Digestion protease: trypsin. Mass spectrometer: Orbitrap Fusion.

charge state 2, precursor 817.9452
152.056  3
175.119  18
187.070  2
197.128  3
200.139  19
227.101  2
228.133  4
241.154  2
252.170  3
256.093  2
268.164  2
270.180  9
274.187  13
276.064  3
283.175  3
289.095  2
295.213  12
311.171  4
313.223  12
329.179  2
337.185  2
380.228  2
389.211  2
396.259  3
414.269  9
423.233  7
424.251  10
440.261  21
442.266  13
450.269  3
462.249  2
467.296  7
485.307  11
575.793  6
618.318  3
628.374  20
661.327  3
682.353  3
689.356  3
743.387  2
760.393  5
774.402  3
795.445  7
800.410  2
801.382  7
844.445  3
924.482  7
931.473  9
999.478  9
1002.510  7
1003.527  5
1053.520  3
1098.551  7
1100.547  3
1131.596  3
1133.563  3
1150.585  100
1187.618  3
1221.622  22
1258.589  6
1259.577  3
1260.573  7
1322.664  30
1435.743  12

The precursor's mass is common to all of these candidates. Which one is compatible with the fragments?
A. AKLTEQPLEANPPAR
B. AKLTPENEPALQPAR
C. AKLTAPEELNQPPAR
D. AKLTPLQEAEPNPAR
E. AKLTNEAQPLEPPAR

Best fit: C

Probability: 0.99
Peak annotations:
  1150.585 y10
  1322.664 y12
  1221.622 y11
  440.261 y4
  200.139 b2
  175.119 y1
  295.213 b3-H2O
  313.223 b3
  1435.743 y13
  485.307 b5
  414.269 b4
  795.445 y7
  924.482 y8
  467.296 b5-H2O
  423.233 y4-NH3
  575.793 y10²⁺
  228.133 internal LN
  1053.520 y9
  396.259 b4-H2O
  682.353 y6
  1133.563 y10-NH3
  227.101 internal PE